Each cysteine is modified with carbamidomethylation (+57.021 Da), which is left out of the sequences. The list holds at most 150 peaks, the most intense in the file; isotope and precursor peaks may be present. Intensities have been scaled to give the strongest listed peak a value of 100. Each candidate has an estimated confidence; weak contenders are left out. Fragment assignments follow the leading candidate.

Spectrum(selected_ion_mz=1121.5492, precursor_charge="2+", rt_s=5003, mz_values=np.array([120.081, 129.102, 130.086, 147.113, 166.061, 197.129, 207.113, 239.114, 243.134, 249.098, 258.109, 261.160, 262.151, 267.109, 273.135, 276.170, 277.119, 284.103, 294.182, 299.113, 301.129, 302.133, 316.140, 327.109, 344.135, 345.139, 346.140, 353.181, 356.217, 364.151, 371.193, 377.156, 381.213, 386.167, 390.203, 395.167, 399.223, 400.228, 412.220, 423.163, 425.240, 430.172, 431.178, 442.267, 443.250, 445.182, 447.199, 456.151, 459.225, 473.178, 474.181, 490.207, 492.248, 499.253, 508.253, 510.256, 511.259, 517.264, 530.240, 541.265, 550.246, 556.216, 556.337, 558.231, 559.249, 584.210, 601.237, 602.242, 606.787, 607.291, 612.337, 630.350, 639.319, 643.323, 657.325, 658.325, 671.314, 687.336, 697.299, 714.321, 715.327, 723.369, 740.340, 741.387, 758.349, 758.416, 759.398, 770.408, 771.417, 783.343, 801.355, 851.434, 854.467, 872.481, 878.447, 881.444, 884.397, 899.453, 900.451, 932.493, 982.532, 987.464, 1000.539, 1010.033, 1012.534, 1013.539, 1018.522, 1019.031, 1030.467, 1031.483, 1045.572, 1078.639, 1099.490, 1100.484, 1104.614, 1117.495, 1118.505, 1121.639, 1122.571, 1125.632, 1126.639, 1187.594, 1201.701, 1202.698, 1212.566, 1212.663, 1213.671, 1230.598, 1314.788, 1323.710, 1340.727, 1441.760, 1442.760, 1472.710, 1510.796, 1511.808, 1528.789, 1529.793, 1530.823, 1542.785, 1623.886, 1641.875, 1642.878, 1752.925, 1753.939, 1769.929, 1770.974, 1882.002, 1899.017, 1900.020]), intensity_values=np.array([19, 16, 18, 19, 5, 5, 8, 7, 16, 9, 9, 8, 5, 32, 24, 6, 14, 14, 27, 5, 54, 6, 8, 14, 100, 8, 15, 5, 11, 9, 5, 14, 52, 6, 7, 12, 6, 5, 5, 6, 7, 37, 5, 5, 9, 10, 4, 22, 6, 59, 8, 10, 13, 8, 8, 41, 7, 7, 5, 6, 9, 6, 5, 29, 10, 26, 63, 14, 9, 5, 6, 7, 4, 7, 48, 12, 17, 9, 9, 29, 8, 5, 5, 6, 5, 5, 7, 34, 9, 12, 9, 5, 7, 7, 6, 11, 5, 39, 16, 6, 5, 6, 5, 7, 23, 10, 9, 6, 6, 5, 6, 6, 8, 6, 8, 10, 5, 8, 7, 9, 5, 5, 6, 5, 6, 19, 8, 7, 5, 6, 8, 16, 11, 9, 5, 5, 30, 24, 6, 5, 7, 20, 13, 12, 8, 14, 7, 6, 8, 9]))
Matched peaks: 120.081 imm. F; 129.102 y1-H2O; 130.086 y1-NH3; 147.113 y1; 239.114 int HE-CO; 243.134 int IE; 249.098 int HE-H2O; 258.109 int EQ; 261.160 int LF; 267.109 int HE; 276.170 y2-H2O; 277.119 int FE; 294.182 y2; 316.140 a2; 344.135 b2; 345.139 b2+i; 346.140 int FES-H2O; 353.181 int EQL-H2O; 356.217 int LIE; 364.151 int FES; 371.193 int EQL; 377.156 int HEQ-H2O; 381.213 y3; 390.203 int ELF; 395.167 int HEQ; 442.267 int QSLI; 443.250 int SLIE; 445.182 a3; 473.178 b3; 474.181 b3+i; 492.248 y4-H2O; 508.253 int HEQL; 510.256 y4; 511.259 y4+i; 550.246 b9-H2O²⁺; 559.249 b9²⁺; 584.210 b4-NH3; 601.237 b4; 602.242 b4+i; 606.787 b10-H2O²⁺; 607.291 b10-H2O²⁺+i; 639.319 y5-H2O; 657.325 y5; 658.325 y5+i; 697.299 b5-NH3; 714.321 b5; 715.327 b5+i; 770.408 y6; 771.417 y6+i; 783.343 b6-H2O; 801.355 b6; 881.444 y7-H2O; 884.397 b7-H2O; 899.453 y7; 900.451 y7+i; 1012.534 y8; 1013.539 y8+i; 1018.522 y17²⁺; 1019.031 y17²⁺+i; 1030.467 b8; 1099.490 b9-H2O; 1100.484 b9-H2O+i; 1117.495 b9; 1118.505 b9+i; 1212.566 b10-H2O; 1212.663 y10; 1213.671 y10+i; 1441.760 y12; 1442.760 y12+i; 1472.710 b12; 1528.789 y13; 1529.793 y13+i; 1641.875 y14; 1642.878 y14+i; 1769.929 y15
Proposed sequence: (carb)-YHEQLSTQSLIELFESFK (0.90)
Mods: carbamylation on the N-terminus
Precursor mass error: -5.1 ppm
Share of listed intensity explained: 66%
Bond coverage: 16 of 17
From protein: Clathrin heavy chain 1 (CLTC, Q00610)
Organism: Homo sapiens
Observed mass: 2241.084 Da

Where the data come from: The sample originates from Homo sapiens. Proteins were subjected to digestion with trypsin. Fragmentation type: HCD.